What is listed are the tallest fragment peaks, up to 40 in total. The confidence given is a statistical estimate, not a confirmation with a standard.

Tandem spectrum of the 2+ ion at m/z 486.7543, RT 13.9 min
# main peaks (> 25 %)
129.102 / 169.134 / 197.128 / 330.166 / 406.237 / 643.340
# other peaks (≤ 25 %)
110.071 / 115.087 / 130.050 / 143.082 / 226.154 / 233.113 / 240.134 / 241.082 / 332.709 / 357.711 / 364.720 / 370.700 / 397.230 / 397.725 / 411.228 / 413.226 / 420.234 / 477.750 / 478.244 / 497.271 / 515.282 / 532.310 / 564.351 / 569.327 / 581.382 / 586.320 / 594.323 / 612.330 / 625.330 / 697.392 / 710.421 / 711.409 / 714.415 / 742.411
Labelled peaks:
- 643.340: b5+
- 330.166: y3+
- 169.134: PV-CO internal
- 197.128: PV internal
- 130.050: b1+
- 420.234: b7++
- 625.330: b5-H2O+
- 515.282: b4+
- 586.320: y5+
- 370.700: b6++
- 714.415: y6+
- 477.750: p-H2O++
- 697.392: y6-NH3+
- 411.228: b7-H2O++
- 497.271: b4-H2O+
- 478.244: p-NH3++
- 241.082: b2-H2O+
- 413.226: y7-H2O++
- 233.113: y2+
- 357.711: y6++
Match: [Acetyl]-SEKKQPVD
Probability correct: 99%
Next best: none
PTMs: acetylation on the N-terminus
Precursor mass error: +1.7 ppm
Explained intensity: 49%
Backbone bonds with an ion: 7 of 7
Organism: Homo sapiens

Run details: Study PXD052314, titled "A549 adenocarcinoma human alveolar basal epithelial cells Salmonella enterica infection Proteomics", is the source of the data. The study's record names Escherichia coli and Homo sapiens. Conditions of this sample: strain: A549; material: cells. No protease digestion was performed before the peptides were measured. For these measurements the instrument was Orbitrap Exploris 480 and fragmentation was done by HCD.